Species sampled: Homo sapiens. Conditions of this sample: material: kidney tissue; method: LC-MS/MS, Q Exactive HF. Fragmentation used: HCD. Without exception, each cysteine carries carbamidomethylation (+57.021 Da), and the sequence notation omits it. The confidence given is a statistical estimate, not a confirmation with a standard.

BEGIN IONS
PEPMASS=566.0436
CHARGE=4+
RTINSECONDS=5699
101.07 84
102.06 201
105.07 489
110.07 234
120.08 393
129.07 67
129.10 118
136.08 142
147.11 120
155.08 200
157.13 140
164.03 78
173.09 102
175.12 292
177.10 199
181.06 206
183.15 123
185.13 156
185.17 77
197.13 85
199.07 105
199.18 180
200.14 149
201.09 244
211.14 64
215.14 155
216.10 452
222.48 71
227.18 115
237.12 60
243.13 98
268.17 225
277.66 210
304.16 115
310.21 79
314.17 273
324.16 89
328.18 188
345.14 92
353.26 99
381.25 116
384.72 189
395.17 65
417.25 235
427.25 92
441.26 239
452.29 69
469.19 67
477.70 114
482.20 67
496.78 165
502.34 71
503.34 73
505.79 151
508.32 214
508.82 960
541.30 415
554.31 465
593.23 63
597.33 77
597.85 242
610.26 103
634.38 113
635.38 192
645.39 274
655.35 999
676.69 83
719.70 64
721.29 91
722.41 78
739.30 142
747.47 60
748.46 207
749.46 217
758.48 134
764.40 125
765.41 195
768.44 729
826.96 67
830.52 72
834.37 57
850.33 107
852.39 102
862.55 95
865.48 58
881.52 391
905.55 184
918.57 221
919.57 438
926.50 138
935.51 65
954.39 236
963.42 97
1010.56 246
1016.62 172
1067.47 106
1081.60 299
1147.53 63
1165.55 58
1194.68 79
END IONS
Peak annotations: 175.12 (y1) | 304.16 (y2) | 417.25 (y3) | 554.31 (y4) | 277.66 (y4^2) | 655.35 (y5) | 328.18 (y5^2) | 768.44 (y6) | 384.72 (y6^2) | 881.52 (y7) | 441.26 (y7^2) | 1010.56 (y8) | 505.79 (y8^2) | 1081.60 (y9) | 541.30 (y9^2) | 1194.68 (y10) | 597.85 (y10^2) | 216.10 (b2) | 345.14 (b3) | 610.26 (b5) | 954.39 (b8) | 477.70 (b8^2) | 1067.47 (b9) | 496.78 (y8-H2O^2) | 199.07 (b2-NH3) | 593.23 (b5-NH3) | 469.19 (b8-NH3^2) | 157.13 (internal LA-CO) | 173.09 (internal AE-CO) | 185.13 (internal LA) | 197.13 (internal LT-H2O) | 199.18 (internal LL-CO) | 201.09 (internal AE) | 215.14 (internal LT) | 227.18 (internal LL) | 243.13 (internal EL) | 314.17 (internal LAE) | 395.17 (internal EQH) | 427.25 (internal ELLA) | 482.20 (internal EQHS) | 101.07 (imm Q) | 102.06 (imm E) | 110.07 (imm H)
Call: SQEQHSQELLAELLTHLER
Confidence: almost certain, 99%
Modifications: none; Molecular formula: C96H157N29O34; Theoretical neutral mass: 2260.1448 Da; Bond coverage: 14 of 18; From protein: FAST kinase domain-containing protein 4 (TBRG4, Q969Z0); Location: 195-213; Stretches of unproven order: S1-Q2, Q4-H5, S6-E8